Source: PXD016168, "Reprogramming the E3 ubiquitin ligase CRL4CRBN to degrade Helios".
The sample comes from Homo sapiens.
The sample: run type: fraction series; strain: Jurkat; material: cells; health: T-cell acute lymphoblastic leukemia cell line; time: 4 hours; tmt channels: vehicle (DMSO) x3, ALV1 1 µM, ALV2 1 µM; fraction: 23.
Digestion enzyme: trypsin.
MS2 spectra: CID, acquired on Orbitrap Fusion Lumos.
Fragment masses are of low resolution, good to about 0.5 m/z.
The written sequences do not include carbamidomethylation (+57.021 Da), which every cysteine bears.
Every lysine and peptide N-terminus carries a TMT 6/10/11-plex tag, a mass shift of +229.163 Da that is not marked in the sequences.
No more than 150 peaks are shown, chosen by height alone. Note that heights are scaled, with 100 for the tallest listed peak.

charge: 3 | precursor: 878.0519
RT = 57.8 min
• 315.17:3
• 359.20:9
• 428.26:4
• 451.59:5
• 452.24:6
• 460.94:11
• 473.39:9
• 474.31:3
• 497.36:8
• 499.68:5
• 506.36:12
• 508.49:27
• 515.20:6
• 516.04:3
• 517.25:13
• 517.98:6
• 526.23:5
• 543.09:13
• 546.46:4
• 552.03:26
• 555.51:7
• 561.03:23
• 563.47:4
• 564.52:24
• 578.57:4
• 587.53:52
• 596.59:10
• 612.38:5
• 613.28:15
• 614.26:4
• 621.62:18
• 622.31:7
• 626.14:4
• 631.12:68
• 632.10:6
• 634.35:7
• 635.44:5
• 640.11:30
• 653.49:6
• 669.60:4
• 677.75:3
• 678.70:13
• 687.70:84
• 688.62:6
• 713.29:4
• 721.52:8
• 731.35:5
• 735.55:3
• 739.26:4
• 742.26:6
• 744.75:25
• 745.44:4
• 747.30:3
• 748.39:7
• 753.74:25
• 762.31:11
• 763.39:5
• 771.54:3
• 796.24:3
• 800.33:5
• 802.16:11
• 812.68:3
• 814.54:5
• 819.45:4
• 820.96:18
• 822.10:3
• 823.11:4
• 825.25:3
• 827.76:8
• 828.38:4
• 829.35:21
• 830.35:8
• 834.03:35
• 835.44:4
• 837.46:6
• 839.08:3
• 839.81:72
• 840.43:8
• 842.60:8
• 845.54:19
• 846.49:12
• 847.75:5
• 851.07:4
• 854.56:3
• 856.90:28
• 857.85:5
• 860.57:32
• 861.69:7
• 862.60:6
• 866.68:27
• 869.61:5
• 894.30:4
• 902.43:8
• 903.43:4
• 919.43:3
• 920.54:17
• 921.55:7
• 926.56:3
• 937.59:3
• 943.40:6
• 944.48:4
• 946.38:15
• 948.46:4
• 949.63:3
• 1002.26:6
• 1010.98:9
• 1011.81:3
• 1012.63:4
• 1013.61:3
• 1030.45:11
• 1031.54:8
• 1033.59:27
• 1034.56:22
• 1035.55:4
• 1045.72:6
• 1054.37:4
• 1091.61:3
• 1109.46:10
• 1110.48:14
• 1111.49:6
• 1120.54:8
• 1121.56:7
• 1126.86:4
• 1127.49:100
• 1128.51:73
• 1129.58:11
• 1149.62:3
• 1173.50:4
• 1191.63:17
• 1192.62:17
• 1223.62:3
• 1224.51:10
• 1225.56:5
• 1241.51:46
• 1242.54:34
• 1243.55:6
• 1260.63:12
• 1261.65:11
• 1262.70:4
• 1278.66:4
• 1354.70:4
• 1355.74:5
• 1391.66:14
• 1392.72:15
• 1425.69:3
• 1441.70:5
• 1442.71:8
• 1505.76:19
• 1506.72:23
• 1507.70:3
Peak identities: y3 at 359.20, y4 at 526.23, y5 at 613.28, y6 at 742.26, y7 at 829.35, y8 at 943.40, y9 at 1030.45, y10 at 1127.49, y10^2 at 564.52, y11 at 1241.51, y11^2 at 621.62, y12 at 1354.70, y13 at 1441.70, y15^2 at 800.33, y16^2 at 856.90, b3 at 634.35, b4 at 762.31, b5 at 819.45, b6 at 920.54, b6^2 at 460.94, b7 at 1033.59, b8 at 1120.54, b9 at 1191.63, b10 at 1278.66, b11 at 1391.66, b12 at 1505.76, b12^2 at 753.74, b13^2 at 802.16, y4-H3PO4 at 428.26, y7-H3PO4 at 731.35, y10-H2O at 1109.46, y10-NH3 at 1110.48, y11-NH3 at 1224.51, b10-H2O at 1260.63, b11-H2O^2 at 687.70, b6-H2O or b15^2 at 902.43, y5+i at 614.26, b4+i at 763.39, y7+i at 830.35, b6+i at 921.55, y8+i at 944.48, y9+i at 1031.54, b7+i at 1034.56, y10-NH3+i at 1111.49, y10+i at 1128.51, y11-NH3+i at 1225.56, y11+i at 1242.54, b10-H2O+i at 1261.65, b11+i at 1392.72
Peptide: ECDQGTLSASLNPSNSESS(ph)PSR - likely or ECDQGTLSASLNPSNSESSPS(ph)R - unlikely
From protein: Dynamin-binding protein (DNMBP, Q6XZF7); Position in protein: 1412-1433; Organism: Homo sapiens